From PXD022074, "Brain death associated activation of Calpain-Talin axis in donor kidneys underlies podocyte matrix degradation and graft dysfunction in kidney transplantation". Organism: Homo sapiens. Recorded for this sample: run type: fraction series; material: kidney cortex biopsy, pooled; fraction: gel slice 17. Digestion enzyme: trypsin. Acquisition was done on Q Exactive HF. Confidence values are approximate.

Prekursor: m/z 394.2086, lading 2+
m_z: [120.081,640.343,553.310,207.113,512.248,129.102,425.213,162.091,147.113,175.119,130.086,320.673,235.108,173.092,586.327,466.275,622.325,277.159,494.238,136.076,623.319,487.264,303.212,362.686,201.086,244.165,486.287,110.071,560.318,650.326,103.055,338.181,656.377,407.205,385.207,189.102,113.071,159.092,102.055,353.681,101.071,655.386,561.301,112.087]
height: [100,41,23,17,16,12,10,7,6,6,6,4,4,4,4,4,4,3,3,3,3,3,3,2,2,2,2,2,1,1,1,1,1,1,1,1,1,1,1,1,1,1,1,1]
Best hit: YAATHPK [60%]
Fragment annotation:
553.310 y5
207.113 a2
129.102 y1-H2O
147.113 y1
130.086 y1-NH3
235.108 b2
277.159 y5++
136.076 Imm-Y
244.165 y2
110.071 Imm-H
407.205 int(ATHP)
385.207 p-H2O++